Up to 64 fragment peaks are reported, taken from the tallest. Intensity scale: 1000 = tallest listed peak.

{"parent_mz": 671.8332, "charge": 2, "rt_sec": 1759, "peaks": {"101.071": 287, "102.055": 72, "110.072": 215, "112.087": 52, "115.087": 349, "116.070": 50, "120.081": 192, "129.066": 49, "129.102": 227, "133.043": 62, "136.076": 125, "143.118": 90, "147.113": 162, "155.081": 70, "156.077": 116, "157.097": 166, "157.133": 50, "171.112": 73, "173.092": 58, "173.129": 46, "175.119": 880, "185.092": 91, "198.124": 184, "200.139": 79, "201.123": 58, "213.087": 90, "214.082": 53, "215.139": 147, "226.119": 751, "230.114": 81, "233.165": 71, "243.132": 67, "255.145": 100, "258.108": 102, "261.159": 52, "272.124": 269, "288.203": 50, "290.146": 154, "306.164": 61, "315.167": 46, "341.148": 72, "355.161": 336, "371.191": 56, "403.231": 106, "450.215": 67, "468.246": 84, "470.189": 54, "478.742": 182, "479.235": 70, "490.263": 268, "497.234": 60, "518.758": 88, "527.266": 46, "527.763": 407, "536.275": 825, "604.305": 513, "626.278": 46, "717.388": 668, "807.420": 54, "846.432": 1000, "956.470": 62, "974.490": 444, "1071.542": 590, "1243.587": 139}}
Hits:
* VGDPQELNSIDR [high, 99%]
Modifications: none | Formula: C55H91N17O22 | Calculated mass: 1341.6525 Da | Precursor error: -0.5 ppm | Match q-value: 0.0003 | Measured neutral mass: 1341.652 Da
Identified fragments: Q immonium 101.071, E immonium 102.055, R-NH3 immonium 112.087, a2 129.102, b2 157.097, int(SI-CO) 173.129, y1 175.119, int(DP-CO) 185.092, int(PQ-CO) 198.124, int(SI) 201.123, int(DP) 213.087, int(EL-CO) 215.139, int(PQ) 226.119, int(QE-CO) 230.114, int(EL) 243.132, int(QE) 258.108, b3 272.124, y2 290.146, int(LNS) 315.167, int(DPQ) 341.148, int(PQE) 355.161, int(QEL) 371.191, y3 403.231, int(PQEL) 468.246, int(DPQE) 470.189, y8-H2O^2 478.742, y8-NH3^2 479.235, y4 490.263, b5 497.234, y9-H2O^2 527.266, y9-NH3^2 527.763, y9^2 536.275, y5 604.305, b6 626.278, y6 717.388, y7 846.432, y8 974.490, y9 1071.542, y11 1243.587

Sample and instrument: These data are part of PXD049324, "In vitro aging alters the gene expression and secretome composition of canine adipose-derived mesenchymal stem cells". The sample was sourced from Canis lupus familiaris. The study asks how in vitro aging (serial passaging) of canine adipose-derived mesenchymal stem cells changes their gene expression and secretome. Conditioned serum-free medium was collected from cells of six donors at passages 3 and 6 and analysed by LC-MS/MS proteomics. Digestion enzyme: trypsin. Instrument = Q Exactive Plus.